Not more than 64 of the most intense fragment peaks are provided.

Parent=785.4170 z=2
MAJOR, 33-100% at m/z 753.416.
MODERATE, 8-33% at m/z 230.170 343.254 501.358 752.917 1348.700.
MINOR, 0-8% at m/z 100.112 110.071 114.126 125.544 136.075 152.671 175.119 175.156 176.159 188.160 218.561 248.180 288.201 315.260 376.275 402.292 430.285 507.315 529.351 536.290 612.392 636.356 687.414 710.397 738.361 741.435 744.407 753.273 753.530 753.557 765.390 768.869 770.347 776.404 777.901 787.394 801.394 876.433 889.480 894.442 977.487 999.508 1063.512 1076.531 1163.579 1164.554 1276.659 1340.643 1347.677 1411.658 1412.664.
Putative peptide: (tmt)-ISVM(ox)EEEMK(tmt)
Match probability: 99%
Alternative assignments: none close
PTMs: a TMT 6/10/11-plex tag on the N-terminus, oxidation on M4 and a TMT 6/10/11-plex tag on K9
Calculated monoisotopic mass: 1568.8196 Da
Mass error: -0.1 ppm
Bond coverage: 7 of 8
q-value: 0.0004
Neutral mass: 1568.819 Da
Peak labels:
376.275 → y1
507.315 → y2
636.356 → y3
894.442 → y5
343.254 → b1
430.285 → b2
529.351 → b3
1063.512 → b7
876.433 → y5-H2O
1163.579 → y8-CH4SO
612.392 → b4-CH4SO
741.435 → b5-CH4SO
315.260 → a1
402.292 → a2
501.358 → a3
753.416 → parent-CH4SO²⁺
776.404 → parent-H2O²⁺
230.170 → intact tag

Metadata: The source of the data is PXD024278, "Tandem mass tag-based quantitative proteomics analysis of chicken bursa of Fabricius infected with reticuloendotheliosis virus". The sample material stems from Gallus gallus. Conditions of this sample: strain: specific-pathogen-free chicken; material: bursa of Fabricius; fraction: 5. Digestion of the proteins employed trypsin. Fragment spectra were generated by HCD and measured on Q Exactive Plus.